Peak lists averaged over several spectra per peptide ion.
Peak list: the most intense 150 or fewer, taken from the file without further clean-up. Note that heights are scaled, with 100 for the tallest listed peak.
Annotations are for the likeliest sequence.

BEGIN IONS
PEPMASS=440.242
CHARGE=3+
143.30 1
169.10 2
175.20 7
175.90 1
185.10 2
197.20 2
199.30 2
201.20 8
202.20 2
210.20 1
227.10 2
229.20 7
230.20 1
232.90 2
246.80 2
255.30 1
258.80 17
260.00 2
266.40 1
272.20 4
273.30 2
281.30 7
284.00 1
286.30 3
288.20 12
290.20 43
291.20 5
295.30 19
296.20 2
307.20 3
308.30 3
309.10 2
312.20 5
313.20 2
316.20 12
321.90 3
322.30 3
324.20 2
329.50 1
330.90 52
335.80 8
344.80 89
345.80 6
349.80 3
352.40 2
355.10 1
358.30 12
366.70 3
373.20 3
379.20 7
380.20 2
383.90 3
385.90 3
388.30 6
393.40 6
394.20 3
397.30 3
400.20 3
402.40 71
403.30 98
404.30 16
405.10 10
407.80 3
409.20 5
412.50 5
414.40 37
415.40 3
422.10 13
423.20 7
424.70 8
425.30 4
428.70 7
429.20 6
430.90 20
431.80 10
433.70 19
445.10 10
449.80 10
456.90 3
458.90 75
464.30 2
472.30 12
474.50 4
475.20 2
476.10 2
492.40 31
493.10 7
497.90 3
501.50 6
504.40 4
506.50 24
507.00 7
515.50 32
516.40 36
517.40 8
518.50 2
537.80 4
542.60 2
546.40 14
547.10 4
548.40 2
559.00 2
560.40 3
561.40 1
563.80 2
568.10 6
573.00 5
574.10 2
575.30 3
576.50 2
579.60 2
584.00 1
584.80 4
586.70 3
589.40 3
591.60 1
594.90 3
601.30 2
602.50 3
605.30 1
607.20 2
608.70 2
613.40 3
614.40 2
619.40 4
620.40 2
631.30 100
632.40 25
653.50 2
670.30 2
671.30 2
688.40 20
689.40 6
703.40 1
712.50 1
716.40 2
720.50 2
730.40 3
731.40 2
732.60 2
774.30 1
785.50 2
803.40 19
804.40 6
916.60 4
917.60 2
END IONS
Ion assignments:
| m/z | ion |
|---|---|
| 175.20 | y1 |
| 290.20 | y2 |
| 403.30 | y3 |
| 516.40 | y4 |
| 258.80 | y4++ |
| 631.30 | y5 |
| 316.20 | y5++ |
| 730.40 | y6 |
| 414.40 | y7++ |
| 379.20 | b4 |
| 492.40 | b5 |
| 589.40 | b6 |
| 295.30 | b6++ |
| 688.40 | b7 |
| 344.80 | b7++ |
| 803.40 | b8 |
| 402.40 | b8++ |
| 916.60 | b9 |
| 458.90 | b9++ |
| 515.50 | b10++ |
| 272.20 | y2-H2O |
| 613.40 | y5-H2O |
| 449.80 | b9-H2O++ |
| 506.50 | b10-H2O++ |
| 380.20 | b4 isotope |
| 404.30 | y3 isotope |
| 517.40 | y4 isotope |
| 614.40 | y5-H2O isotope |
| 632.40 | y5 isotope |
| 689.40 | b7 isotope |
| 804.40 | b8 isotope |
| 917.60 | b9 isotope |
Putative peptide: SPHGIPVDLLDR 99%
Modified residues: none | Chemical formula: C58H95N17O18 | Theoretical neutral mass: 1317.7041 Da | Explained intensity: 63% | Bonds covered: 8 of 11 | From protein: RuvB-like helicase 2 (rvb2, O94692) | Protein positions: 336-347

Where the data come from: Taxonomy: Schizosaccharomyces pombe. MS2 fragmentation method: CID. Fragment masses are of low resolution, good to about 0.5 m/z.